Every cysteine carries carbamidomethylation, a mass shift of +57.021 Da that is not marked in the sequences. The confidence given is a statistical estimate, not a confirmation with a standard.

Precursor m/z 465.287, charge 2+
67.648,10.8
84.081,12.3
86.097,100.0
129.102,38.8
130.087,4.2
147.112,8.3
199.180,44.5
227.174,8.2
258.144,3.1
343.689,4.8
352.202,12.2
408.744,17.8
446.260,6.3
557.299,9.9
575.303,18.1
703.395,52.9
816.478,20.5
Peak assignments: 147.112 [y1+ +K], 446.260 [y4+ +GIE], 575.303 [y5+ +E], 703.395 [y6+ +K], 352.202 [y6++], 816.478 [y7+ +L], 408.744 [y7++], 227.174 [b2+ +IL], 129.102 [y1-H2O+], 130.087 [y1-NH3+], 258.144 [y2-H2O+], 343.689 [y6-NH3++], 199.180 [a2+], 84.081 [imm(K-NH3)], 86.097 [imm(L/I)]
Best candidate: ILKEGIEK [very high, 99%]
Modified residues: none; Molecular formula: C42H76N10O13; Intensity explained: 94%; Cleavages seen: 5 of 7; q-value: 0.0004; Organism: Pseudomonas putida; Precursor neutral mass: 928.559 Da

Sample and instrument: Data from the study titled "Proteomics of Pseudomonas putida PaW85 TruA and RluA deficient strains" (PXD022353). In terms of species, the sample is from Pseudomonas putida KT2440. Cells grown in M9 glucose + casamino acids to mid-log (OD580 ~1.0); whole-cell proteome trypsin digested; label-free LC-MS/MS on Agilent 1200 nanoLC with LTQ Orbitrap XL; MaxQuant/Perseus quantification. Experimental condition: strain: PaW85 (KT2440 isogenic); material: whole cells; genotype: rluA deletion; medium: M9 glucose + casamino acids; time: mid-log phase. Protease: trypsin. The instrument was LTQ Orbitrap XL.